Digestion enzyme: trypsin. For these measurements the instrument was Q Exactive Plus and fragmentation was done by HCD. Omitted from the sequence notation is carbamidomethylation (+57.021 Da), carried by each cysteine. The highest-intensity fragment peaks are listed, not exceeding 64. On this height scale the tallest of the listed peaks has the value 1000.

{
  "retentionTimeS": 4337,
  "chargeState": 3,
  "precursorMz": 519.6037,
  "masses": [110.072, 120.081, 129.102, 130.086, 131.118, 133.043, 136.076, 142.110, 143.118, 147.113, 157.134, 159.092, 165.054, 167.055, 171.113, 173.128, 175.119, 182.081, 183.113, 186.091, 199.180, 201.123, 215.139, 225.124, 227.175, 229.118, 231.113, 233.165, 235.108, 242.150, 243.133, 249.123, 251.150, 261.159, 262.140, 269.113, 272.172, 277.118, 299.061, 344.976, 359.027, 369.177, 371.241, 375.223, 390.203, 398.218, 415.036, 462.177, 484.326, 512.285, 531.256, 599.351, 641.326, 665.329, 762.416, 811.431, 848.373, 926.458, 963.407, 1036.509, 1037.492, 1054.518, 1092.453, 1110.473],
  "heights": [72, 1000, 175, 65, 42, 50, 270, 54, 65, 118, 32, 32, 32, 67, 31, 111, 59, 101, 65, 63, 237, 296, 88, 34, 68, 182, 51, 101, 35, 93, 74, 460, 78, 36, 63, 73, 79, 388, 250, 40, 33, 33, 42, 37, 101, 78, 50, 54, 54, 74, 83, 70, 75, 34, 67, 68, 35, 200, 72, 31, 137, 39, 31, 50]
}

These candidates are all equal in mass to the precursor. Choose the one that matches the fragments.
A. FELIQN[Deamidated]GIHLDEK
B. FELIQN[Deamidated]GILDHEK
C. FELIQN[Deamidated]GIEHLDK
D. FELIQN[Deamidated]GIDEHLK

Option: C; peptide: FELIQN[Deamidated]GIEHLDK.

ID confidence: confident
Labelled peaks: 110.072: imm. H | 120.081: imm. F | 129.102: y1-H2O | 130.086: y1-NH3 | 143.118: int. GI-CO | 147.113: y1 | 171.113: int. GI | 199.180: int. LI-CO | 201.123: int. LD-CO | 215.139: int. EL-CO | 225.124: int. EL-H2O | 227.175: int. LI | 229.118: int. LD | 242.150: int. IQ | 243.133: int. EL | 249.123: a2 | 251.150: int. HL | 262.140: y2 | 277.118: b2 | 375.223: y3 | 390.203: b3 | 512.285: y4 | 641.326: y5 | 811.431: y7 | 926.458: y8 | 1036.509: y9-H2O | 1037.492: y9-NH3 | 1054.518: y9